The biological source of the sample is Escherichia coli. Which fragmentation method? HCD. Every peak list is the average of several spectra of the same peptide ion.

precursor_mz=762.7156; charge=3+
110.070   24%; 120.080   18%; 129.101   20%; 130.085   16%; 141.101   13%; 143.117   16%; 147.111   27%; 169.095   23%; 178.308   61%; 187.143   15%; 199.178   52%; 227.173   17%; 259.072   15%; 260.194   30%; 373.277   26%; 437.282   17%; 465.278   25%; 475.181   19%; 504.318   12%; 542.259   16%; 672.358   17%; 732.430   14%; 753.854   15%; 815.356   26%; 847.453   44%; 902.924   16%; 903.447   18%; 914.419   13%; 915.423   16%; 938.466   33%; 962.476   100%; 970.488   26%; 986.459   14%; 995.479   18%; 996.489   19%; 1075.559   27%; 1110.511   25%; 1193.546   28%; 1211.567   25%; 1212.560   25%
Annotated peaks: [(962.476, "y8"), (199.178, "a2"), (847.453, "y7"), (938.466, "b8"), (260.194, "y2"), (1193.546, "b11-H2O"), (147.111, "y1"), (1075.559, "y9"), (373.277, "y3"), (465.278, "b4"), (1212.560, "b11 M+1"), (1211.567, "b11"), (1110.511, "b10"), (110.070, "imm. H"), (129.101, "y1-H2O"), (996.489, "b9 M+1"), (475.181, "internal-N[+0.9840]DIM"), (120.080, "imm. F"), (995.479, "b9"), (227.173, "b2"), (437.282, "a4"), (130.085, "y1-NH3"), (187.143, "y3(2+)"), (732.430, "y6"), (504.318, "y4")]
Assignment: IITHPNFN[+0.9840]GN[+0.9840]TLDN[+0.9840]DIMLIK (prob. 80%) or IITHPN[+0.9840]FNGN[+0.9840]TLDN[+0.9840]DIMLIK (prob. 10%) or IITHPN[+0.9840]FN[+0.9840]GNTLDN[+0.9840]DIMLIK (prob. 10%)